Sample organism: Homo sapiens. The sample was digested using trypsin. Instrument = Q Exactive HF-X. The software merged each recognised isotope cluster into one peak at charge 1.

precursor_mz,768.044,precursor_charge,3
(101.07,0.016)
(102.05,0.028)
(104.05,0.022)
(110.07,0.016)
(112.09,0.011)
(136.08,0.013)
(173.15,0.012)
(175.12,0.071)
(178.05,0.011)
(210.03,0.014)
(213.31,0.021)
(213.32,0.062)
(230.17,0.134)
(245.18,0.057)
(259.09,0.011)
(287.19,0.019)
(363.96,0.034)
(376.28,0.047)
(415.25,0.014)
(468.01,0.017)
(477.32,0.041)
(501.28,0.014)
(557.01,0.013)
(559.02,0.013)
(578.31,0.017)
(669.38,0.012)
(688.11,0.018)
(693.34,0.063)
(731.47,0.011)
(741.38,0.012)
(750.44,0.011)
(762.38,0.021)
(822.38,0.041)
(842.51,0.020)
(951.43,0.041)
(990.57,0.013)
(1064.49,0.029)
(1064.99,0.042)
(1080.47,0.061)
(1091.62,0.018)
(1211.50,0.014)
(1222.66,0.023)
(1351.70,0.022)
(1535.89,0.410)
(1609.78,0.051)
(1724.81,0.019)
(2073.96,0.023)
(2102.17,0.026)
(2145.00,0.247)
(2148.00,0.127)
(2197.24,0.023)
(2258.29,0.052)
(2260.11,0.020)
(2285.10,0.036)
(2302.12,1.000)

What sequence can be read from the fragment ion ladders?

With a charge of 3+, the precursor at m/z 768.044 amounts to 2301.110 Da as a neutral molecule.

The y ions, taken from the C-terminus, build up from water plus a proton (19.018):
y1 175.12: +156.10 = R
y(n) 731.47: +556.35 = unidentified residues
y(n) 990.57: +259.10 = possibly C(+57.02) + V, or M + Q
y(n) 1091.62: +101.05 = T
y(n) 1222.66: +131.04 = M
y(n) 1351.70: +129.04 = E
y(n) 1609.78: +258.08 = maybe E + E
y(n) 1724.81: +115.03 = D
The gap from the last y ion to the whole peptide (MH+) is 577.31, which corresponds to unidentified residues

Beginning at a proton (1.007), read the b ions from the N-terminus:
b1 287.19: +286.18 = G with the terminal +229.16
b2 415.25: +128.06 = Q
b3 578.31: +163.06 = Y
b4 693.34: +115.03 = D
b5 822.38: +129.04 = E
b6 951.43: +129.05 = E
b7 1080.47: +129.04 = E
b8 1211.50: +131.03 = M

The steps fix [TMT6plex]-GQYDEEEMT[259.10][556.35]R, where a mass stands for residues that they leave open.

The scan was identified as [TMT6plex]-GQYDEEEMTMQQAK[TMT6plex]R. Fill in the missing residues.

Gap 259.10 -> MQ (259.099)
Gap 556.35 -> QAK[TMT6plex] (556.354)
Peptide mass: 2301.114 Da (calculated).

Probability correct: 0.99
Annotation: 101.07 = immonium Q, 102.05 = immonium E, 104.05 = immonium M, 112.09 = immonium R-NH3, 136.08 = immonium Y, 175.12 = y(1), 230.17 = cleaved tag, 287.19 = b(1), 415.25 = b(2), 578.31 = b(3), 693.34 = b(4), 731.47 = y(4), 762.38 = prec-NH3^3+, 822.38 = b(5), 842.51 = y(5)-NH3, 951.43 = b(6), 990.57 = y(6), 1080.47 = b(7), 1091.62 = y(7), 1211.50 = b(8), 1222.66 = y(8), 1351.70 = y(9), 1609.78 = y(11), 1724.81 = y(12), 2302.12 = prec